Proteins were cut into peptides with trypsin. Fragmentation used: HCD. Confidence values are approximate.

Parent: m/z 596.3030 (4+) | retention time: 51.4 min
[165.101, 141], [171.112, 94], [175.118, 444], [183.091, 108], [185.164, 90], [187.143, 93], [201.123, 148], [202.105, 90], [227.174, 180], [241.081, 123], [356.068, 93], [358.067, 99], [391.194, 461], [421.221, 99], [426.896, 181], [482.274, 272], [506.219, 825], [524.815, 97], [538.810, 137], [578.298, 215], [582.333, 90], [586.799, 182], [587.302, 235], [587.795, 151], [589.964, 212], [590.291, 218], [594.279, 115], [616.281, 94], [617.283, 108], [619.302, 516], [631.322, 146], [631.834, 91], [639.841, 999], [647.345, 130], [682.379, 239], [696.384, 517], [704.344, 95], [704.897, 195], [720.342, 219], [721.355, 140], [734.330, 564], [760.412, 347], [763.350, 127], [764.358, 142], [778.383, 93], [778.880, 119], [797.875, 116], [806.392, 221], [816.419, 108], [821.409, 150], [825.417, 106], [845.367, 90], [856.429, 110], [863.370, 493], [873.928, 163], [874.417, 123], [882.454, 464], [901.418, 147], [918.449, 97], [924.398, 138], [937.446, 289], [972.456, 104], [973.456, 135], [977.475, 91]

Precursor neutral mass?
Taking the proton mass 1.00728 off the m/z and then multiplying by 4 gives 2381.183 Da.

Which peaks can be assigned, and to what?
m/z 175.118: y1
m/z 391.194: y3
m/z 506.219: y4
m/z 619.302: y5
m/z 734.330: y6
m/z 863.370: y7
m/z 482.274: b8++
m/z 538.810: b9++
m/z 582.333: b10++
m/z 639.841: b11++
m/z 426.896: b11+++
m/z 696.384: b12++
m/z 760.412: b13++
m/z 882.454: b15++
m/z 845.367: y7-H2O
m/z 631.322: b11-NH3++
m/z 816.419: b14-NH3++
m/z 873.928: b15-NH3++
m/z 201.123: IS internal

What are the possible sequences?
{"KIRELEGHISDLQEDLDSER": "very strong"}

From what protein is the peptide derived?
Myosin-11 (Myh11, O08638), residues 1112 to 1131.